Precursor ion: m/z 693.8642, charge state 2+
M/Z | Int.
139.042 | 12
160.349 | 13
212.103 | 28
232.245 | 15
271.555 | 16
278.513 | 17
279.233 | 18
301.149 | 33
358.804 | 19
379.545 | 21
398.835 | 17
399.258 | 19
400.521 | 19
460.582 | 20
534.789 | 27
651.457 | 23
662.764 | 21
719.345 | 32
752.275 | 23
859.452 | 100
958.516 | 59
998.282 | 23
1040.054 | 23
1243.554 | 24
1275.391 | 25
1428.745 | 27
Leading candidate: GTAAQVAGEENVIK (confidence 0.60)
Precursor neutral mass: 1385.714 Da
What each peak is: {"b3-H2O": 212.103, "b4": 301.149, "y10-H2O(2+)": 534.789, "y8": 859.452, "y9": 958.516}

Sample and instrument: This sample is of Arabidopsis thaliana origin. Sample details: strain: Col-0; extract: anti-YFP co-immunoprecipitate. The protease used was trypsin. Recorded on Q Exactive. Fragments with a clear isotope pattern were recalculated as singly charged ions.